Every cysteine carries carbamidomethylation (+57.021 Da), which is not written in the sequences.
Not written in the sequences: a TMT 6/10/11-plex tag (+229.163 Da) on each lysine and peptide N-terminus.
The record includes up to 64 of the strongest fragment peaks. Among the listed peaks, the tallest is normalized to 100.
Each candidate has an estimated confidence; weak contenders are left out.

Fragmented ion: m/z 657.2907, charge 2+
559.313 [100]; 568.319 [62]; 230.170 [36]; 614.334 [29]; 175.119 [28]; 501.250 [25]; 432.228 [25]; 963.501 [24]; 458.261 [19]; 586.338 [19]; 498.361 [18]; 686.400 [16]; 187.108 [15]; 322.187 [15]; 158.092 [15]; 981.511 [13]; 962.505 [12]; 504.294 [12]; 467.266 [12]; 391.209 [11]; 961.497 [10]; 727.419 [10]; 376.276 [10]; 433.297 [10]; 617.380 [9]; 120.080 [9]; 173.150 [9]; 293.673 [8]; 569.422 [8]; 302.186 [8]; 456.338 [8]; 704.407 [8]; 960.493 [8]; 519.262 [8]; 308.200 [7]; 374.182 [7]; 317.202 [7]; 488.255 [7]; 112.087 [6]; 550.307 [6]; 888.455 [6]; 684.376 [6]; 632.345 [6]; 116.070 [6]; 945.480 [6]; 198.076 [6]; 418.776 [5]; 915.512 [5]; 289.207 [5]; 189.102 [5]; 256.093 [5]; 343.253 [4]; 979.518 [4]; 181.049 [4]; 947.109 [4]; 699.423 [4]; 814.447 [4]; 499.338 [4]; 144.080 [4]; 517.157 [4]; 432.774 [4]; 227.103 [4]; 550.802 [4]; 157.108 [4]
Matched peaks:
175.119	y1
322.187	y2
317.202	b1
432.228	b2
157.108	y1-H2O
158.092	y1-NH3
391.209	y3-H3PO4
504.294	y4-H3PO4
617.380	y5-H3PO4
501.250	b3-H3PO4
614.334	b4-H3PO4
727.419	b5-H3PO4
289.207	a1
112.087	imm. R-NH3
120.080	imm. F
230.170	whole tag
Sequence: SDS[Phospho]LLS[Phospho]FR
Reliability: confident
PTMs: phosphorylation on S3 and phosphorylation on S6
Formula: C48[13C]4H87N12[15N]O22P2
Monoisotopic mass: 1312.5668 Da
Precursor mass error: +0.0 ppm
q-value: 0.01
Species: Homo sapiens

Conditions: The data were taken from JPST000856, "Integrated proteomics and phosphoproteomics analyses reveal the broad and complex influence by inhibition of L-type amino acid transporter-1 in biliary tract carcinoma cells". The sample was obtained from Homo sapiens. Conditions of this sample: strain: HuCCT1; material: biliary tract cancer cells; extract: IMAC phosphopeptide enrichment. Cleaved with trypsin. Source instrument: Q Exactive.